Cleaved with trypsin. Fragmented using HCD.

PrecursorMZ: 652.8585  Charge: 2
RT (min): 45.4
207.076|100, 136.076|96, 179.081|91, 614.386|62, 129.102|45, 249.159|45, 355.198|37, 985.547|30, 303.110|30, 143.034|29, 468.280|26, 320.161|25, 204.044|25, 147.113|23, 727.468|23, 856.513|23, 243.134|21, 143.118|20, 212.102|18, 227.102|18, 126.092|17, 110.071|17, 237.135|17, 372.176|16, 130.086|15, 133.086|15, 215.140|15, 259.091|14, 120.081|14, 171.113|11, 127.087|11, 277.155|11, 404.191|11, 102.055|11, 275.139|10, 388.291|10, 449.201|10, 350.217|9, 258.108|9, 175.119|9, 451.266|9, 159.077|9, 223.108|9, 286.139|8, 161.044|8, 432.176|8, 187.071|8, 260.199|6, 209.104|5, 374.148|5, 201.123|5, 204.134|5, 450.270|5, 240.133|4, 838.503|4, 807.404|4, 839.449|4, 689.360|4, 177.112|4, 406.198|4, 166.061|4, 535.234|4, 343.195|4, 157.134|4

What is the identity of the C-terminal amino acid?
Lysine (K).

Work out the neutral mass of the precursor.
1303.702 Da [(m/z − 1.00728) × 2].

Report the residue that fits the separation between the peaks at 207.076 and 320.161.
Delta = 113.085; match: leucine or isoleucine (L/I) (residue mass 113.084).

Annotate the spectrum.
147.113 y1, 260.199 y2, 388.291 y3, 614.386 y5, 727.468 y6, 856.513 y7, 985.547 y8, 207.076 b1, 320.161 b2, 449.201 b3, 129.102 y1-H2O, 130.086 y1-NH3, 838.503 y7-H2O, 179.081 a1, 215.140 internal LE-CO, 227.102 internal PE, 243.134 internal LE, 259.091 internal EE, 355.198 internal PEK, 372.176 internal LEE, 468.280 internal LPEK, 102.055 immonium E, 136.076 immonium Y

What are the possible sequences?
[+43.0058]-YLEELPEKLK
Confidence: 99%